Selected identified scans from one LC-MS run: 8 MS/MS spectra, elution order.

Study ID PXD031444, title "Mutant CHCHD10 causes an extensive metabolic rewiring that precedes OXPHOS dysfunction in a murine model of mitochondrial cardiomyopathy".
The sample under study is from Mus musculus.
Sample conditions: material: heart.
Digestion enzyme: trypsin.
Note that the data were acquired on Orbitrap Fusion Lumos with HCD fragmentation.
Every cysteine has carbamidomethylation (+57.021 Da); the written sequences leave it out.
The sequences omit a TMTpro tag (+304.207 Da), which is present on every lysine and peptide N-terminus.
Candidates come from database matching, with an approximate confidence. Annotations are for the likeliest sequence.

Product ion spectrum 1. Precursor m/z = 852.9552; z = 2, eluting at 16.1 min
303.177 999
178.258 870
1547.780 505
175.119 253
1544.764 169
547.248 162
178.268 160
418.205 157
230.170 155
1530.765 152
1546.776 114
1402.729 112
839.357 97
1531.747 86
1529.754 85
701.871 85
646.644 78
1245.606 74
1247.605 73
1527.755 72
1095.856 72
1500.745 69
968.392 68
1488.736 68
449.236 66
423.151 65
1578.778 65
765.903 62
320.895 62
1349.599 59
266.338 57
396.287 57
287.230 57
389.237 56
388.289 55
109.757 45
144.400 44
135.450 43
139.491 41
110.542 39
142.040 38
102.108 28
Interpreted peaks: y1 (175.12) | y3 (303.18) | y4 (418.21) | y5 (547.25) | y7 (839.36) | y8 (968.39) | b6 (1402.73) | b6^2 (701.87) | b8^2 (765.90)
Interpretation: KEYEEDGAR
Match probability: 99%
Chemical formula: C61[13C]14H119N15[15N]4O25
Precursor mass error: -1.0 ppm
Intensity explained: 35%
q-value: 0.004
From protein: Alpha-centractin (Actr1a, P61164)
Species: Mus musculus

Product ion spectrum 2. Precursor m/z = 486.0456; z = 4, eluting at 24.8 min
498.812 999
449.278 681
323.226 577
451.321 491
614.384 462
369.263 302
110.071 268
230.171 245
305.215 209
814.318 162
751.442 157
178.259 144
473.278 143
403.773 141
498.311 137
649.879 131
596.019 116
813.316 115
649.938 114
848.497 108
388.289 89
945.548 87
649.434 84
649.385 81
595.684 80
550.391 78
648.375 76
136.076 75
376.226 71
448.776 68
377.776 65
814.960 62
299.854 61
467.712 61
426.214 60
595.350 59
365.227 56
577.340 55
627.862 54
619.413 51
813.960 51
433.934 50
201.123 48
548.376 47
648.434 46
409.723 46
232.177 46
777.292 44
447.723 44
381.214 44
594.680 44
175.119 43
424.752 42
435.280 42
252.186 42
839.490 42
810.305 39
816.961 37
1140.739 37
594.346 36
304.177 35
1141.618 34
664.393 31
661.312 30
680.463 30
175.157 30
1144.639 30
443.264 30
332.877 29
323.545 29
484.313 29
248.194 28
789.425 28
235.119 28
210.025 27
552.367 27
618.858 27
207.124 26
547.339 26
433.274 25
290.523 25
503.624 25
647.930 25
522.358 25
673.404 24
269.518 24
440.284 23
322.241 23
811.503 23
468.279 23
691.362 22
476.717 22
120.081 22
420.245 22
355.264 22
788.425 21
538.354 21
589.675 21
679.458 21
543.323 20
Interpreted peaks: y1 (451.32) | y2 (614.38) | y3 (751.44) | y3^2 (376.23) | y4 (848.50) | y4^2 (424.75) | y5 (945.55) | y5^2 (473.28) | b1^2 (369.26) | b2^2 (449.28) | b3^2 (498.81) | b4^2 (547.34) | b6^2 (664.39) | b6^3 (443.26) | int(PH-28) (207.12) | int(PH) (235.12) | imm(H) (110.07) | imm(Y) (136.08) | tag ion (305.22)
Interpretation: KCVPPHYK
Match probability: 99%
Chemical formula: C71[13C]21H148N16[15N]6O20S
Precursor mass error: +2.3 ppm
Intensity explained: 47%
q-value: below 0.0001
From protein: Mitochondrial import inner membrane translocase subunit Tim10 (Timm10, P62073)
Species: Mus musculus

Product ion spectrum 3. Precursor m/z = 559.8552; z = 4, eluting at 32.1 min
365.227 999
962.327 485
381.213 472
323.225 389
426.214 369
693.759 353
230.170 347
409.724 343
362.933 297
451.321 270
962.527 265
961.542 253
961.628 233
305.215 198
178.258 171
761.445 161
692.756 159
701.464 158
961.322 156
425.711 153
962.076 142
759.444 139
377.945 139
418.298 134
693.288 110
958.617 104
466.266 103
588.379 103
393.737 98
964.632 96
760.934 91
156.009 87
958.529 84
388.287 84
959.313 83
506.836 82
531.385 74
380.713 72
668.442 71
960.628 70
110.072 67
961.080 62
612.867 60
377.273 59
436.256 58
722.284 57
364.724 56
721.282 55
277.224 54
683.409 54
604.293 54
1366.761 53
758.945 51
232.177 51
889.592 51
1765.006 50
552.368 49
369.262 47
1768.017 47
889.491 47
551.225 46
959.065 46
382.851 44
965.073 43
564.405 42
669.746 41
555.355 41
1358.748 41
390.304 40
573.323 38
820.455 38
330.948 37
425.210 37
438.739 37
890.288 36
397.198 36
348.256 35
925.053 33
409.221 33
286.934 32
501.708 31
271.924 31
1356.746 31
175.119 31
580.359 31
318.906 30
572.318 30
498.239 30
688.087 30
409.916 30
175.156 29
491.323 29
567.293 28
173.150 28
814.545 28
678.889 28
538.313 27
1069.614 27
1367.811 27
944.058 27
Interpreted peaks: y1 (451.32) | y2 (580.36) | y3^2 (506.84) | b1^2 (369.26) | b3^2 (491.32) | b4^2 (555.36) | b5^2 (612.87) | tag ion (305.22)
Interpretation: KIMQDKEK
Match probability: 90%
Chemical formula: C75[13C]28H178N16[15N]8O26S
Precursor mass error: +6.7 ppm
Intensity explained: 7%
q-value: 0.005
From protein: Uncharacterized protein C1orf198 homolog (Q8C3W1)
Species: Mus musculus

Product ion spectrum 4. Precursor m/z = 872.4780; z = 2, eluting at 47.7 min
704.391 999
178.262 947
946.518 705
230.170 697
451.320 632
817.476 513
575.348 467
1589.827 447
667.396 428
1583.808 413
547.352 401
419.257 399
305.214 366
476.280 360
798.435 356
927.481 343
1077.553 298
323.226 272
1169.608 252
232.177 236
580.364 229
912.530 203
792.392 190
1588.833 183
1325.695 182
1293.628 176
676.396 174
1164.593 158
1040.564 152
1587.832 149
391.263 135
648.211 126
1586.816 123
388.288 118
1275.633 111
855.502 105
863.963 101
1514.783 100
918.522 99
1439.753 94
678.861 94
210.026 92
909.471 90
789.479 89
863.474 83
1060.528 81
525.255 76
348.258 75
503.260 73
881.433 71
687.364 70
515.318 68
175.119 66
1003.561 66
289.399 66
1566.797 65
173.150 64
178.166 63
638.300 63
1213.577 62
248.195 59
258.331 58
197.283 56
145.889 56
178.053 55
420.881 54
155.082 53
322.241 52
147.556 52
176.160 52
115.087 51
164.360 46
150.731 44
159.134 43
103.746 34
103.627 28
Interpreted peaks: y1 (451.32) | y2 (580.36) | y3 (667.40) | y4 (798.44) | y5 (927.48) | y6 (1040.56) | y7 (1169.61) | y9 (1325.70) | b1 (419.26) | b2 (476.28) | b3 (575.35) | b4 (704.39) | b5 (817.48) | b6 (946.52) | b7 (1077.55) | b8 (1164.59) | b9 (1293.63) | y5-18 (909.47) | b4-17 (687.36) | b7-17 (1060.53) | b9-18 (1275.63) | a1 (391.26) | a3 (547.35) | a4 (676.40) | a5 (789.48) | a6 (918.52) | parent-18^2 (863.47) | parent-17^2 (863.96) | tag ion (305.21)
Interpretation: NGVEIEMSEK
Match probability: 99%
Chemical formula: C62[13C]14H128N14[15N]4O25S
Precursor mass error: +2.6 ppm
Intensity explained: 57%
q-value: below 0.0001
From protein: Titin (Ttn, A2ASS6)
Species: Mus musculus

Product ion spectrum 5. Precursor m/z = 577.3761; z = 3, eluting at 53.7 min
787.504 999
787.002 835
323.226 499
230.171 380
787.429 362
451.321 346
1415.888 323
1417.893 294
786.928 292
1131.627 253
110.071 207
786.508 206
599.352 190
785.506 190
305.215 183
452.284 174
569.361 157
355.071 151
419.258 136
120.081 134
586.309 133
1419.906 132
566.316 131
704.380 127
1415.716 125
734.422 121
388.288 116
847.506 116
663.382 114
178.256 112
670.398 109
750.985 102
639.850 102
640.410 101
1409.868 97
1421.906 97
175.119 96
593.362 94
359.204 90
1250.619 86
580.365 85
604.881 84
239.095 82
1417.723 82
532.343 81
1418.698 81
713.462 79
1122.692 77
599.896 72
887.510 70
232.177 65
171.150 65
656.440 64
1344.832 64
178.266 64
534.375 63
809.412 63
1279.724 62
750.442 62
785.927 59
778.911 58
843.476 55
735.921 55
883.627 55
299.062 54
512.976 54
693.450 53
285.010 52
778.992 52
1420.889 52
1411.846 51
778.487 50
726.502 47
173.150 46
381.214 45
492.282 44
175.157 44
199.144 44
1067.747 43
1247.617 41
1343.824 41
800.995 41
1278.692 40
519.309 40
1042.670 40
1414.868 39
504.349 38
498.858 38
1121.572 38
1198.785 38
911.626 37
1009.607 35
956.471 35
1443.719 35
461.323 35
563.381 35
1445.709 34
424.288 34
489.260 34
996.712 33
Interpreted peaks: y1 (451.32) | y2 (883.63) | y3 (996.71) | y3^2 (498.86) | y4 (1067.75) | y4^2 (534.38) | y5 (1198.79) | y5^2 (599.90) | y6^2 (656.44) | b1 (419.26) | b2 (532.34) | b3 (663.38) | b4 (734.42) | b5 (847.51) | b6^2 (640.41) | a2 (504.35) | tag ion (305.22)
Interpretation: NLMALKK
Match probability: 90%
Chemical formula: C60[13C]21H143N13[15N]6O18S
Precursor mass error: -2.4 ppm
Intensity explained: 14%
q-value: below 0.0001
From protein: Palmitoyl-protein thioesterase 1 (Ppt1, O88531)
Species: Mus musculus

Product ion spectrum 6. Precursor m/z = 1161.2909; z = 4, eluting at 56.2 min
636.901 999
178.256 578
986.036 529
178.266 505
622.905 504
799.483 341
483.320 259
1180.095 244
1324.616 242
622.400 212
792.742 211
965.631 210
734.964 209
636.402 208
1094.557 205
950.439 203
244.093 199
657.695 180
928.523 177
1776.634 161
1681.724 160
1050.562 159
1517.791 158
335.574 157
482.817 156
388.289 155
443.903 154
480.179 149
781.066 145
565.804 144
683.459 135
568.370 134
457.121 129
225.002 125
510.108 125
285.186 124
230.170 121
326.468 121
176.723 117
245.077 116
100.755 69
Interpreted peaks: y7 (1094.56) | y9 (1324.62) | b3 (965.63) | b3^2 (483.32) | b5^2 (568.37) | b6^2 (636.90) | b8^2 (734.96) | b9^2 (799.48) | b11^2 (928.52) | b12^2 (986.04) | b12^3 (657.70) | b13^2 (1050.56) | b16^2 (1180.10) | int(DQ) (244.09) | int(ED) (245.08)
Interpretation: LKDLGHPVEEEDESGDQEDDDDEIDDGDKDQDI
Match probability: 90%
Chemical formula: C173[13C]21H300N42[15N]6O82
Precursor mass error: +0.8 ppm
Intensity explained: 46%
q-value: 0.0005
From protein: General vesicular transport factor p115 (Uso1, Q9Z1Z0)
Species: Mus musculus

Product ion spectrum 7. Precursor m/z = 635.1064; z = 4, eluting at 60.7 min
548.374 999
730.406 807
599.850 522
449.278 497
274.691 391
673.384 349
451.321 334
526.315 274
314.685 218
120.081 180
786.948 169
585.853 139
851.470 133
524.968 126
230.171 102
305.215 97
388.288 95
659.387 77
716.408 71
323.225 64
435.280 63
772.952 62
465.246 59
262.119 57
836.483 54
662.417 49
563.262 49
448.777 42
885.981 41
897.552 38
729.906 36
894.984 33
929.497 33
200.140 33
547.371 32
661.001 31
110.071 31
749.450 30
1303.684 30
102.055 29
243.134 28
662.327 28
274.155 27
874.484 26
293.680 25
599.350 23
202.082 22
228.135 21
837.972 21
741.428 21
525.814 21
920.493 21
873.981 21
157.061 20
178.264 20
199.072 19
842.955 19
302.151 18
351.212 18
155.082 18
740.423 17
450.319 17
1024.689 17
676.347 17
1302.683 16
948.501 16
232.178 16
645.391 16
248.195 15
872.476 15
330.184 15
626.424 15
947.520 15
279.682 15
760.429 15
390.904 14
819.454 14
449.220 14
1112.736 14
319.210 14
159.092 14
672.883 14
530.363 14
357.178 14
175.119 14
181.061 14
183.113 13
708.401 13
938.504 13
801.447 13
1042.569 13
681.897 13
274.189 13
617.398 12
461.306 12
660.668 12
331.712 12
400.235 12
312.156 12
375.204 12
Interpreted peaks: y1 (451.32) | y2 (548.37) | y2^2 (274.69) | y3 (662.42) | y3^2 (331.71) | y4 (749.45) | y5 (836.48) | b1 (465.25) | b2 (897.55) | b2^2 (449.28) | b4^2 (526.32) | b5^2 (599.85) | b6^2 (673.38) | b7^2 (730.41) | b8^2 (786.95) | b9^2 (851.47) | b10^2 (894.98) | b11^2 (938.50) | y2-18 (530.36) | y3-17 (645.39) | y5-17 (819.45) | y6-18 (947.52) | y6-17 (948.50) | b9-17^2 (842.96) | b10-18^2 (885.98) | b11-18^2 (929.50) | int(PG) (155.08) | int(NL-28) (200.14) | int(SN) (202.08) | int(NL) (228.14) | int(LE) (243.13) | int(FN) (262.12) | int(PGF) (302.15) | int(NLE) (357.18) | int(FNL) (375.20) | int(PGFF) (449.22) | int(PGFFN) (563.26) | int(PGFFNL) (676.35) | imm(E) (102.06) | imm(F) (120.08) | tag ion (305.22)
Interpretation: CKPGFFNLESSNPK
Match probability: 99%
Chemical formula: C96[13C]21H184N22[15N]6O31S
Precursor mass error: +1.4 ppm
Intensity explained: 74%
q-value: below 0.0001
From protein: Laminin subunit gamma-1 (Lamc1, P02468)
Species: Mus musculus

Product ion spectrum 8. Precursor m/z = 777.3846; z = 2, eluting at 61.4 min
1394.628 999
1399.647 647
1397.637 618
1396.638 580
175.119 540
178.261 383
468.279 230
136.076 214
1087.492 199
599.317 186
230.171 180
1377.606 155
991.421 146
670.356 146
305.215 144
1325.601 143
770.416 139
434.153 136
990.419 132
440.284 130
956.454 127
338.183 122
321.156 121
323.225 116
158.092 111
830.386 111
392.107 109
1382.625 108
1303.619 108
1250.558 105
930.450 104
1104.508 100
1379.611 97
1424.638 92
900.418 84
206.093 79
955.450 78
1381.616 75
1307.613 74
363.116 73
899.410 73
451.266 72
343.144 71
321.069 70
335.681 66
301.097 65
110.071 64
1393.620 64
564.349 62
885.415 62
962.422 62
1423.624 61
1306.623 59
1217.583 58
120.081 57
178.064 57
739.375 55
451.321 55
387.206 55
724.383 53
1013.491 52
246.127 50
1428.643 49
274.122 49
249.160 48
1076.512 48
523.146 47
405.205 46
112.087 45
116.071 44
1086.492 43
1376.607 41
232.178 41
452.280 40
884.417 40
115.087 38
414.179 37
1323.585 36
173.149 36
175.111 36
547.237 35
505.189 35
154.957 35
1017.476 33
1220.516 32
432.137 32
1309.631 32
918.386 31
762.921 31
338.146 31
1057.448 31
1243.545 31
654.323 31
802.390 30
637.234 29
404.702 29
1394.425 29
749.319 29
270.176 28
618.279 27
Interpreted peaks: y1 (175.12) | y2 (338.18) | y3 (451.27) | y4 (564.35) | y5 (724.38) | y6 (884.42) | y7 (955.45) | y8 (1086.49) | b1 (468.28) | b2 (599.32) | b3 (670.36) | b4 (830.39) | b5 (990.42) | y1-17 (158.09) | y2-17 (321.16) | a1 (440.28) | a4 (802.39) | a5 (962.42) | int(MAC) (363.12) | int(CLL) (387.21) | int(ACC) (392.11) | int(CCL) (434.15) | int(ACCL) (505.19) | int(MACC) (523.15) | int(CCLL) (547.24) | imm(R-17) (112.09) | imm(Y) (136.08) | tag ion (305.22) | b5 isotope (991.42)
Interpretation: YMACCLLYR
Match probability: 99%
Chemical formula: C62[13C]7H109N15[15N]2O17S3
Precursor mass error: +1.4 ppm
Intensity explained: 31%
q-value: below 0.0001